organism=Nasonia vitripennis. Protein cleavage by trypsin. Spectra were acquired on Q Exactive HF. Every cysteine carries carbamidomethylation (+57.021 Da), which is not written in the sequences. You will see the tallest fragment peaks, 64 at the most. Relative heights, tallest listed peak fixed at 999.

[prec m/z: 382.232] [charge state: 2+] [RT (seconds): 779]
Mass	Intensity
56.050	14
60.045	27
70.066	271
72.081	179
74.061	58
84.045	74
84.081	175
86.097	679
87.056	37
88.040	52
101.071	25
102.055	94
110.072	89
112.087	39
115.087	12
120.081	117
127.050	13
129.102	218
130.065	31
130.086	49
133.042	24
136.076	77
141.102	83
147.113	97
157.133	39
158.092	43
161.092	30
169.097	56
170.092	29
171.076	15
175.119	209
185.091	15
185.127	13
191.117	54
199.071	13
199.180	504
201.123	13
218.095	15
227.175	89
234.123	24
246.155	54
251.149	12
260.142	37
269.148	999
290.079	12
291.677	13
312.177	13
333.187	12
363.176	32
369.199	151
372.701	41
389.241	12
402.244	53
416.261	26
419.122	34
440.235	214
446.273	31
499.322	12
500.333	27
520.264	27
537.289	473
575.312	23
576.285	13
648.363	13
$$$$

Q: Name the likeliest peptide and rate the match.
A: LIPAGHR (prob. 98%)

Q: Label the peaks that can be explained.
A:
mz,ion
70.066,imm(P)
86.097,imm(L/I)
110.072,imm(H)
112.087,imm(R-NH3)
141.102,PA-CO internal
158.092,y(1)-NH3
169.097,PA internal
175.119,y(1)
199.180,a(2)
227.175,b(2)
269.148,y(5)++
312.177,y(2)
363.176,PAGH internal
369.199,y(3)
440.235,y(4)
520.264,y(5)-NH3
537.289,y(5)

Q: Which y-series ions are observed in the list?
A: y1, y2, y3, y4 and y5.